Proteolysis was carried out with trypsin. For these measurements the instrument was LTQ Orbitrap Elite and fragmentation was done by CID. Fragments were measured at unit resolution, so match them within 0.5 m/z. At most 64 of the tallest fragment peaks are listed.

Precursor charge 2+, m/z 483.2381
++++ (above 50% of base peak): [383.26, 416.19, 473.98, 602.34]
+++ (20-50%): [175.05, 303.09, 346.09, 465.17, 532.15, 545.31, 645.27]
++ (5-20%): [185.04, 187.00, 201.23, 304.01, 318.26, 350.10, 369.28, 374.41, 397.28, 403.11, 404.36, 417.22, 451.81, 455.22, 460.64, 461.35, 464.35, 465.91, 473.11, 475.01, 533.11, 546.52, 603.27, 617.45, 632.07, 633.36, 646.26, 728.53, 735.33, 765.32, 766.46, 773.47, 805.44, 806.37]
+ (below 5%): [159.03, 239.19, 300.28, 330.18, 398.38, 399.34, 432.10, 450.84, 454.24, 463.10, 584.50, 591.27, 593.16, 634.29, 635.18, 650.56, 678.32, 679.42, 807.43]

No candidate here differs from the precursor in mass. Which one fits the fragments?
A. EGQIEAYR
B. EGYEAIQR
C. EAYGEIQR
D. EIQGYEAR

It is C, EAYGEIQR.

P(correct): 0.99
Labelled peaks: 175.05 -> y1+, 303.09 -> y2+, 346.09 -> b3-H2O+, 383.26 -> y6++, 403.11 -> b4-H2O+, 416.19 -> y3+, 417.22 -> y3+ M+1, 473.98 -> prec-H2O++, 532.15 -> b5-H2O+, 533.11 -> b5-H2O+ M+1, 545.31 -> y4+, 602.34 -> y5+, 603.27 -> y5+ M+1, 645.27 -> b6-H2O+, 646.26 -> b6-H2O+ M+1, 765.32 -> y6+, 766.46 -> y6+ M+1